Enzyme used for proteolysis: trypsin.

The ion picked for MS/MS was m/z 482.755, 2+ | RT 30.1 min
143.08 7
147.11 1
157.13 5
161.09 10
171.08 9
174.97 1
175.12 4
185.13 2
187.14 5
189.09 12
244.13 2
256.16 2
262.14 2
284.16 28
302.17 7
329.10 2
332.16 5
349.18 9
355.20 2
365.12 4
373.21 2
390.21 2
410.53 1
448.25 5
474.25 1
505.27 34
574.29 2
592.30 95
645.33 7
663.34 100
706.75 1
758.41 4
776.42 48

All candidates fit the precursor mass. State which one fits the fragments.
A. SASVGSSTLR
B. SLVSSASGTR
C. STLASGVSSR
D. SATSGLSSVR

It is C, STLASGVSSR.

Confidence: 99%
Labelled peaks:
157.13: int(LA-CO)
161.09: a2
171.08: b2-H2O
175.12: y1
185.13: int(LA)
189.09: b2
244.13: int(SGV)
284.16: b3-H2O
302.17: b3
332.16: y3-NH3
349.18: y3
355.20: b4-H2O
373.21: b4
448.25: y4
505.27: y5
574.29: y6-H2O
592.30: y6
645.33: y7-H2O
663.34: y7
758.41: y8-H2O
776.42: y8